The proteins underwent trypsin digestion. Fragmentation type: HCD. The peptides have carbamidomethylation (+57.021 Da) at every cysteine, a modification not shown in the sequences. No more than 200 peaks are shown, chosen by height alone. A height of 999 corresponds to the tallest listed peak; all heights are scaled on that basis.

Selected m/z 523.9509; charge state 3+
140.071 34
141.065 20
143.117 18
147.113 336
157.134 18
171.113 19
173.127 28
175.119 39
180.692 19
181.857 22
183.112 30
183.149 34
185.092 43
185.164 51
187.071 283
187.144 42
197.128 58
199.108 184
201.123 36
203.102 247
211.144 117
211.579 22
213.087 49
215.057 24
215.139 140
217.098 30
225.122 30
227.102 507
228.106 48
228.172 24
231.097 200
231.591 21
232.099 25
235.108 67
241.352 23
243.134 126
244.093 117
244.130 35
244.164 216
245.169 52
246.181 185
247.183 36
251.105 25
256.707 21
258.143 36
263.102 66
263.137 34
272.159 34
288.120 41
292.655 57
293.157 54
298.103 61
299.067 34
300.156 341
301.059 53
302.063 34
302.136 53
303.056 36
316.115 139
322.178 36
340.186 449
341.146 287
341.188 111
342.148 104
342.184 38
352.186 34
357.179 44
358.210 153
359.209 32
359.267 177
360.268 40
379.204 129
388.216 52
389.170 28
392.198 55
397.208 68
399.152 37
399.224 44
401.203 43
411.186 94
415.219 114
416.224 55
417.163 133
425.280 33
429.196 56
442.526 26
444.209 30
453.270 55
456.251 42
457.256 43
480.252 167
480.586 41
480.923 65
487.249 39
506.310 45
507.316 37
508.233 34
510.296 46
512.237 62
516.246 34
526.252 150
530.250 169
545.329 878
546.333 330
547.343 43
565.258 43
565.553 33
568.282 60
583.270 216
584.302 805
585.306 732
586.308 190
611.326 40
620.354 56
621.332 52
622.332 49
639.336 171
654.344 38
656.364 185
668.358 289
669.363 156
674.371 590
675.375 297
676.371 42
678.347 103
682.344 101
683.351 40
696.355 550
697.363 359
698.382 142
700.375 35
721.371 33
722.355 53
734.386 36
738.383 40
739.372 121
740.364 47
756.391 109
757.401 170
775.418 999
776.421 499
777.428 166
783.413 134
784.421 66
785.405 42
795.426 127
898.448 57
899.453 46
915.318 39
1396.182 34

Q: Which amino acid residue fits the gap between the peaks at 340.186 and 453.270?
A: Spacing 113.084 -> leucine or isoleucine (L/I), residue mass 113.084.

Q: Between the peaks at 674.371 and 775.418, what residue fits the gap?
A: The residue matching the gap of 101.047 is threonine (T), residue mass 101.048.

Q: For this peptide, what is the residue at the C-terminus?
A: K = lysine.

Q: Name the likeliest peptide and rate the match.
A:
1) LPELGEGVTEGELVK (very high, 99%)

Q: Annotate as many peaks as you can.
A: 147.113 [y1], 246.181 [y2], 359.267 [y3], 545.329 [y5], 674.371 [y6], 775.418 [y7], 388.216 [y7^2], 211.144 [b2], 340.186 [b3], 453.270 [b4], 510.296 [b5], 639.336 [b6], 696.355 [b7], 795.426 [b8], 228.172 [y2-H2O], 656.364 [y6-H2O], 757.401 [y7-H2O], 379.204 [y7-H2O^2], 457.256 [y9-H2O^2], 322.178 [b3-H2O], 678.347 [b7-H2O], 183.149 [a2], 668.358 [a7], 143.117 [internal LG-CO], 171.113 [internal LG], 173.127 [internal VT-CO], 183.112 [internal VT-H2O], 187.071 [internal GE], 199.108 [internal PE-CO], 201.123 [internal VT], 203.102 [internal TE-CO], 213.087 [internal TE-H2O], 215.139 [internal EL-CO], 225.122 [internal EL-H2O], 227.102 [internal PE], 231.097 [internal TE], 243.134 [internal EL], 244.093 [internal GEG], 258.143 [internal GVT], 288.120 [internal TEG], 298.103 [internal EGE-H2O], 300.156 [internal ELG], 316.115 [internal EGE], 357.179 [internal LGEG], 397.208 [internal PELG], 399.224 [internal GELV], 417.163 [internal TEGE], 429.196 [internal ELGE], 526.252 [internal PELGE], 583.270 [internal PELGEG], 228.106 [internal PE+i], 232.099 [internal TE+i], 247.183 [y2+i], 341.188 [b3+i], 360.268 [y3+i], 546.333 [y5+i], 669.363 [a7+i], 675.375 [y6+i], 697.363 [b7+i], 776.421 [y7+i], 777.428 [y7+2i]

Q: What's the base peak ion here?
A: The signal at m/z 775.418 is annotated y7: the last 7 residues (TEGELVK), charge 1+.

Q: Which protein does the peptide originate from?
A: Dihydrolipoamide acetyltransferase component of pyruvate dehydrogenase complex (AZI86_10125, A0A150WS52, Bdellovibrio bacteriovorus), residues 7 to 21; number of other genes with the same peptide: 3.

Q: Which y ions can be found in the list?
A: y1, y2, y3, y5, y6 and y7.